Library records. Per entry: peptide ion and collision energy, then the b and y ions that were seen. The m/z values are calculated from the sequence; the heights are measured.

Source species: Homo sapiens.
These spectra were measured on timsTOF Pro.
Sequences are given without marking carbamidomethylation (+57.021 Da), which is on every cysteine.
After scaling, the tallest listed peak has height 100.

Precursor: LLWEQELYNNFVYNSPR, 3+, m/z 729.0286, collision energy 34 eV
473.25		29 y4
498.75		34 y8^2+
636.31		100 y5
637.30		29 y10^2+
670.36		25 b5
735.38		80 y6
799.40		34 b6
882.45		35 y7
1303.63		21 b10

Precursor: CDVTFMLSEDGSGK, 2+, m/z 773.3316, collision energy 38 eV
291.17		74 y3
375.13		34 b3
463.21		100 y5
476.18		61 b4
592.26		62 y6
623.25		70 b5
679.29		62 y7
754.29		21 b6
792.37		66 y8
867.37		59 b7
923.41		66 y9
1070.48		47 y10
1171.53		69 y11
1270.60		36 y12

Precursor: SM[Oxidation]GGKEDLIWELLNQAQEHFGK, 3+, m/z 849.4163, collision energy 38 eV
488.26		81 y4
617.30		65 y5
631.79		59 b11^2+
688.33		100 b12^2+
721.28		98 b7
800.40		57 y13^2+
816.40		73 y7
834.37		69 b8
865.92		79 b15^2+
947.45		71 b9
1058.50		47 y9
1133.53		40 b10
1171.59		100 y10
1262.57		54 b11